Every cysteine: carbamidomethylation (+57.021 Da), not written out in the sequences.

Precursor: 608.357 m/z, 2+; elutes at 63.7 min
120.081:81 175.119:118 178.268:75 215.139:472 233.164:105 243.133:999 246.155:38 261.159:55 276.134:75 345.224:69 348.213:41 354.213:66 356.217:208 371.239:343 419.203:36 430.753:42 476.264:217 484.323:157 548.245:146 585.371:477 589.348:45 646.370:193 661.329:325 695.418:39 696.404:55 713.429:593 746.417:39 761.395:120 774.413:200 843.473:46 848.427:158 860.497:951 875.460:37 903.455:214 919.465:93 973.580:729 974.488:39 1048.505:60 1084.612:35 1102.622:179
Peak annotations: 175.12 y1 +R; 371.24 y3 +PV; 484.32 y4 +L; 585.37 y5 +T; 713.43 y6 +Q; 860.50 y7 +F; 430.75 y7 2+; 973.58 y8 +I; 1102.62 y9 +E; 243.13 b2 +IE; 356.22 b3 +I; 354.21 y3-NH3; 695.42 y6-H2O; 696.40 y6-NH3; 348.21 y6-H2O 2+; 843.47 y7-NH3; 1084.61 y9-H2O; 215.14 a2; 233.16 int IF-CO; 261.16 int IF; 276.13 int FQ; 120.08 imm F
Top hit: IEIFQTLPVR (0.99)
Mods: none; Molecular formula: C57H94N14O15; Monoisotopic mass: 1214.7023 Da; Intensity explained: 74%; Precursor neutral mass: 1214.699 Da; Order not fixed by the main ion series: P8-V9
Likely interfering peptide: RFDEILEASDGIMVAR, 3+, precursor 607.98. Ions: 246.16 y2; 345.22 y3; 419.20 b3; 476.26 y4; 548.25 b4; 589.35 y5; 646.37 y6; 661.33 b5; 761.40 y7; 774.41 b6; 848.43 y8; 903.46 b7; 919.47 y9; 974.49 b8; 1048.51 y10

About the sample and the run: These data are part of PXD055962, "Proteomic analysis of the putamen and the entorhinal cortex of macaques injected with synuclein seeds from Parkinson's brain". Recorded for this sample: organism: Papio (baboon). Digest: trypsin. Note that the data were acquired on Orbitrap Fusion Lumos with HCD fragmentation.